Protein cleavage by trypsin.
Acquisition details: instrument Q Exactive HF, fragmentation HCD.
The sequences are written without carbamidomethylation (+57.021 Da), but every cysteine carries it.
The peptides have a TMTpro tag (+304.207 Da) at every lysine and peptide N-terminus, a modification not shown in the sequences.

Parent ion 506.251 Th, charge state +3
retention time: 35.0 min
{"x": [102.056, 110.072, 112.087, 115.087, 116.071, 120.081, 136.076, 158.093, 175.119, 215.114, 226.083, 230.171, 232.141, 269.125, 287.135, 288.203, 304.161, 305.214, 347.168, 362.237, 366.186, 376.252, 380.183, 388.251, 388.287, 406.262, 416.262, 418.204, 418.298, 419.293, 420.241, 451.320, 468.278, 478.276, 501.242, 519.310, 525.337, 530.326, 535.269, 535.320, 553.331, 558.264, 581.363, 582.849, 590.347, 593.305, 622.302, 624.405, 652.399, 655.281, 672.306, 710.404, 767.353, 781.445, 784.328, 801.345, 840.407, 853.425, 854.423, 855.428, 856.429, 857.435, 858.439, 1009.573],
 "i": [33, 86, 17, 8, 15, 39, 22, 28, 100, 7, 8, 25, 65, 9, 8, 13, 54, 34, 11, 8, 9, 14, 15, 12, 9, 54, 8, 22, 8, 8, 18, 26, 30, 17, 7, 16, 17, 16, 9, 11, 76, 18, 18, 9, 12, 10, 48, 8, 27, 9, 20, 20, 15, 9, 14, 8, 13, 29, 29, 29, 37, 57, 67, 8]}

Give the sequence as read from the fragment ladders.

The precursor has m/z 506.251 and charge 3+, which gives a neutral mass of 1515.731 Da.

The y series is read from the C-terminus and starts from water plus a proton (19.018):
y1 175.119: +156.101 = R
y2 232.141: +57.022 = G
y3 347.168: +115.027 = D
y4 418.204: +71.036 = A
The gap from the last y ion to the whole peptide (MH+) is 1098.53, which corresponds to a gap, not read here

The b ions, taken from the N-terminus, build up from a proton (1.007):
b1 406.262: +405.255 = T with the terminal +304.21
b2 553.331: +147.069 = F
b3 652.399: +99.068 = V
b4 781.445: +129.046 = E

Across the two ladders, b 781.445 to the complement of y 418.204: 318.10 = a gap, not read here

Result: TFVE[gap 318.10]ADGR, incomplete where a mass is shown.

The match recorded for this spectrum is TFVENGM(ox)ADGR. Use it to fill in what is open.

Gap 318.10 -> NGM(ox) (318.100)
Peptide mass: 1515.731 Da (calculated).

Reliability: confident
Ion assignments:
imm. E 102.056
imm. R-NH3 112.087
imm. F 120.081
y1-NH3 158.093
y1 175.119
y2-NH3 215.114
y2 232.141
cleaved tag 305.214
y3 347.168
b1 406.262
y4 418.204
y5-CH4SO 501.242
a2 525.337
b2-H2O 535.320
b2 553.331
y6-CH4SO 558.264
a3 624.405
b3 652.399
y7-CH4SO 672.306
b4 781.445
y8-CH4SO 801.345